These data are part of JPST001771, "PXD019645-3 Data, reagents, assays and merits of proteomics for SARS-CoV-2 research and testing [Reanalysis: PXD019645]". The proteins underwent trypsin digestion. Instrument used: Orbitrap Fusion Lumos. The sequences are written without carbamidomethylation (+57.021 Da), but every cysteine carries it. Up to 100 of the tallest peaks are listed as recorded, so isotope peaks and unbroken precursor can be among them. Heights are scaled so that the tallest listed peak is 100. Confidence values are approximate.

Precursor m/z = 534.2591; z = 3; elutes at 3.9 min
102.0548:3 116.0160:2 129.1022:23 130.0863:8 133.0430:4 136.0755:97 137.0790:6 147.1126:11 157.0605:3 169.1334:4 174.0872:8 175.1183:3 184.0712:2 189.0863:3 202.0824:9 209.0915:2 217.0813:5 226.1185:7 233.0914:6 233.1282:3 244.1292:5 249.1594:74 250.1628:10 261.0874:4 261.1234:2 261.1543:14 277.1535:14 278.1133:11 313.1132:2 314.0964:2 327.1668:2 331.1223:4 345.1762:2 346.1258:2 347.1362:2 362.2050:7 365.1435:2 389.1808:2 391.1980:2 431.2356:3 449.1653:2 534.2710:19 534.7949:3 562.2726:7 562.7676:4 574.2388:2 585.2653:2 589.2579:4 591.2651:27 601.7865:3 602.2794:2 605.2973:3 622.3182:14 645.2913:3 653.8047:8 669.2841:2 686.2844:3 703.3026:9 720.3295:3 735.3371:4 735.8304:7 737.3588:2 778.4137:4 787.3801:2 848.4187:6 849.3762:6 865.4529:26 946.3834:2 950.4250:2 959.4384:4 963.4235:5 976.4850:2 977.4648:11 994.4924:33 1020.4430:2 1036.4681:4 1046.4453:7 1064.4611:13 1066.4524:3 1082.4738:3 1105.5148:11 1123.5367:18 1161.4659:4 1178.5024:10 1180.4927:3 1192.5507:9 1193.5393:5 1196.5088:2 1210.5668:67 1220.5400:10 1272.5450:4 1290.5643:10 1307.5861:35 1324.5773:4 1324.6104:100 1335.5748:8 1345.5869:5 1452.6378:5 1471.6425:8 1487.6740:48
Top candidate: LYNSEESRPYTNK (high, 99%)
Mods: none | Formula: C69H105N19O25 | Calculated monoisotopic mass: 1599.7529 Da | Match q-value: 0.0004 | Order not fixed by the main ion series: P9-Y10
Fragment annotation:
* 147.11 = y1
* 261.15 = y2
* 362.21 = y3
* 622.32 = y5
* 778.41 = y6
* 865.45 = y7
* 994.49 = y8
* 1123.54 = y9
* 562.27 = y9(2+)
* 1210.57 = y10
* 1324.61 = y11
* 1487.67 = y12
* 277.15 = b2
* 391.20 = b3
* 129.10 = y1-H2O
* 130.09 = y1-NH3
* 244.13 = y2-NH3
* 345.18 = y3-NH3
* 605.30 = y5-NH3
* 848.42 = y7-NH3
* 976.49 = y8-H2O
* 977.46 = y8-NH3
* 1105.51 = y9-H2O
* 1192.55 = y10-H2O
* 1193.54 = y10-NH3
* 1307.59 = y11-NH3
* 653.80 = y11-H2O(2+)
* 735.34 = y12-H2O(2+)
* 735.83 = y12-NH3(2+)
* 589.26 = b5-H2O
* 249.16 = a2
* 174.09 = internal NS-CO
* 184.07 = internal NS-H2O
* 189.09 = internal SE-CO
* 202.08 = internal NS
* 217.08 = internal SE
* 233.13 = internal PY-CO
* 261.12 = internal PY
* 278.11 = internal YN
* 313.11 = internal NSE-H2O
* 331.12 = internal NSE
* 346.13 = internal SEE
* 347.14 = internal YNS-H2O
* 365.14 = internal YNS
* 102.05 = immonium E
* 136.08 = immonium Y
* 137.08 = immonium Y M+1
* 250.16 = a2 M+1